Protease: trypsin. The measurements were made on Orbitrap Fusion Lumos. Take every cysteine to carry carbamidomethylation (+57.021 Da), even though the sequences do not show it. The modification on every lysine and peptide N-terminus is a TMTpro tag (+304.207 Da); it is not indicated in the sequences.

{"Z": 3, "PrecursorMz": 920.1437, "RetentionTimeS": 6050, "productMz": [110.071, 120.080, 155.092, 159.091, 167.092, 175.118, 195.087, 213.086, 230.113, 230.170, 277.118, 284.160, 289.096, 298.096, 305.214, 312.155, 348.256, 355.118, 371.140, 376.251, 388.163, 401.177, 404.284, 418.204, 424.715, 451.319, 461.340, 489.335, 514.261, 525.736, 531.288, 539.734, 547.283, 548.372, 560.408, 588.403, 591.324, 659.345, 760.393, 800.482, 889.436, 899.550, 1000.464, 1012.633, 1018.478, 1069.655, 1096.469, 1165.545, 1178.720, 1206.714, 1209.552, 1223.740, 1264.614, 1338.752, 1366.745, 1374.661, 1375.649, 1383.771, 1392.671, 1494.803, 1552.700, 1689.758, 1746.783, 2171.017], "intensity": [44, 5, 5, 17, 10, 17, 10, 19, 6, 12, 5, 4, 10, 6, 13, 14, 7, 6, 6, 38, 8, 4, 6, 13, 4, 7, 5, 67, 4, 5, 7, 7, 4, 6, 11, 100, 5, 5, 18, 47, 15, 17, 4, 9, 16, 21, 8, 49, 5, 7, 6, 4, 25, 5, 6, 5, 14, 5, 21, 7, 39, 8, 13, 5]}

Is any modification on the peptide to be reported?
No, nothing to report.

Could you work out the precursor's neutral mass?
(m/z − 1.00728) × 3 = 2757.409 Da.

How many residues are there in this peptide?
Length: 22 residues.

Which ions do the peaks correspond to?
175.118: y1+ +R, 418.204: y4+ +GGE, 531.288: y5+ +I, 659.345: y6+ +Q, 760.393: y7+ +T, 889.436: y8+ +E, 1018.478: y9+ +E, 1165.545: y10+ +F, 1264.614: y11+ +V, 1392.671: y12+ +Q, 1552.700: y13+ +C, 1689.758: y14+ +H, 1746.783: y15+ +G, 2171.017: y19+, 376.251: b1+ +A, 489.335: b2+ +L, 588.403: b3+ +V, 800.482: b5+ +PD, 899.550: b6+ +V, 1012.633: b7+ +L, 1069.655: b8+ +G, 1206.714: b9+ +H, 1366.745: b10+ +C, 1494.803: b11+ +Q, 401.177: y4-NH3+, 514.261: y5-NH3+, 1000.464: y9-H2O+, 1374.661: y12-H2O+, 1375.649: y12-NH3+, 348.256: a1+, 461.340: a2+, 560.408: a3+, 1178.720: a9+, 1338.752: a10+, 167.092: internal GH-CO, 195.087: internal GH, 213.086: internal PD, 230.113: internal TQ, 277.118: internal FE, 289.096: internal CQ, 298.096: internal HC, 312.155: internal VPD, 355.118: internal GHC, 388.163: internal CQV, 110.071: imm H, 120.080: imm F, 305.214: tag ion

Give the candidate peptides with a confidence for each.
1) ALVPDVLGHCQVFEETQIGGER, confident

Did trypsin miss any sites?
No missed sites.

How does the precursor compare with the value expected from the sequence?
Against the calculated m/z of 920.1433, the error is +0.4 ppm.

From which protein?
T-complex protein 1 subunit eta (Cct7, P80313), residues 336 to 357.